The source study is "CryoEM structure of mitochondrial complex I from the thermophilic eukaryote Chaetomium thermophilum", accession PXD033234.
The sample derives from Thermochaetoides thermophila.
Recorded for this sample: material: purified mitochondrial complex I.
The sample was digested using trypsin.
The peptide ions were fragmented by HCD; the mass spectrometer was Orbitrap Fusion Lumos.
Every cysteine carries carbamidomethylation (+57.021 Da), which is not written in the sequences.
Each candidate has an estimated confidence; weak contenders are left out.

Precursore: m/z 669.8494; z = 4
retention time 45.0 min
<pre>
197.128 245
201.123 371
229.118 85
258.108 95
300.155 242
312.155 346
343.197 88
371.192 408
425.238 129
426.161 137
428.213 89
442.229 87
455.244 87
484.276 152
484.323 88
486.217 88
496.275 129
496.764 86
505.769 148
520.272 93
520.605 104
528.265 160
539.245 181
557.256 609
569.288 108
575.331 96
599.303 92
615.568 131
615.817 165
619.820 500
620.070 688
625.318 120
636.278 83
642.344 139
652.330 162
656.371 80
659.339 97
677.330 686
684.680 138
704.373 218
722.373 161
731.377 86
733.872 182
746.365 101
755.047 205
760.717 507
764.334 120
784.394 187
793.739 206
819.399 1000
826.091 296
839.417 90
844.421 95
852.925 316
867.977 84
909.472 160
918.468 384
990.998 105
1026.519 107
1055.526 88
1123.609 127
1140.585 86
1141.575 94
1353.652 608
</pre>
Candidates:
1. LSPVDLAYLHTIPSNHVDELTWR (prob. 99%)
Chemical formula: C122H186N32O36; Explained intensity: 64%; Backbone bonds with an ion: 16 of 22; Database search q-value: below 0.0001; Protein match: Ubiquinone biosynthesis monooxygenase-like protein (CTHT_0057100, G0SCG2); Residues: 302-324; Measured neutral mass: 2675.368 Da; Order not shown by the fragments: L1-S2, P13-N15, L20-R23
Peak identities:
<pre>
197.128 245 PV internal
201.123 371 b2
229.118 85 DL internal
258.108 95 n/a
300.155 242 DLA internal
312.155 346 PVD internal
343.197 88 n/a
371.192 408 n/a
425.238 129 PVDL internal
426.161 137 n/a
428.213 89 n/a
442.229 87 n/a
455.244 87 n/a
484.276 152 n/a
484.323 88 n/a
486.217 88 n/a
496.275 129 PVDLA internal
496.764 86 n/a
505.769 148 n/a
520.272 93 n/a
520.605 104 n/a
528.265 160 y8++
539.245 181 n/a
557.256 609 n/a
569.288 108 n/a
575.331 96 y4
599.303 92 n/a
615.568 131 n/a
615.817 165 n/a
619.820 500 y21++++
620.070 688 y21++++ M+1
625.318 120 n/a
636.278 83 n/a
642.344 139 n/a
652.330 162 n/a
656.371 80 n/a
659.339 97 PVDLAY internal
677.330 686 y11++
684.680 138 y17+++
704.373 218 y5
722.373 161 y18+++
731.377 86 n/a
733.872 182 y12++
746.365 101 n/a
755.047 205 n/a
760.717 507 y19+++
764.334 120 n/a
784.394 187 y13++
793.739 206 y20+++
819.399 1000 y6
826.091 296 y21+++
839.417 90 n/a
844.421 95 n/a
852.925 316 y14++
867.977 84 n/a
909.472 160 y15++
918.468 384 y7
990.998 105 y16++
1026.519 107 y17++
1055.526 88 y8
1123.609 127 n/a
1140.585 86 n/a
1141.575 94 n/a
1353.652 608 y11
</pre>